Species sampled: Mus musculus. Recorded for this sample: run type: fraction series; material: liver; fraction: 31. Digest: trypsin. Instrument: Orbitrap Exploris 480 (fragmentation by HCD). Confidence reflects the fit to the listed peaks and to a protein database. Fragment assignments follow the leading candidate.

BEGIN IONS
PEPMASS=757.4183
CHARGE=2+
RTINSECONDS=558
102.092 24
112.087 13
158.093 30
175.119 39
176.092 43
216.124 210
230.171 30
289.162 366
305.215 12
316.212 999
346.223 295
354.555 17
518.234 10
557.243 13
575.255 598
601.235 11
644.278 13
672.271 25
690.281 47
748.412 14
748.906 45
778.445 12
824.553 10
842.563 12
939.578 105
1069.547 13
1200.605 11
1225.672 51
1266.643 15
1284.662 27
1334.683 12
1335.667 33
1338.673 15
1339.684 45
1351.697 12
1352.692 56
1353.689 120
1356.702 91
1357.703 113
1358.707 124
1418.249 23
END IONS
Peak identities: 175.119 -> y1 +R, 289.162 -> y3 +GG, 518.234 -> y6 +GGD, 575.255 -> y7 +G, 690.281 -> y8 +D, 824.553 -> b2 +(tmtpro)-SK(tmtpro), 939.578 -> b3 +D, 1225.672 -> b7, 158.093 -> y1-NH3, 557.243 -> y7-H2O, 672.271 -> y8-H2O, 748.412 -> prec-H2O(2+), 748.906 -> prec-NH3(2+), 112.087 -> imm R-NH3, 305.215 -> whole tag
Rank 1: (tmtpro)-SK(tmtpro)DGGGDGGR [very strong]
Calculated mass: 1512.8142 Da; Precursor error: +5.2 ppm; Intensity explained: 37%; Cleavages seen: 5 of 9; Protein: Threonine--tRNA ligase 1, cytoplasmic (Tars1, Q9D0R2); Residues the ladder does not order: S1-K2, G5-D7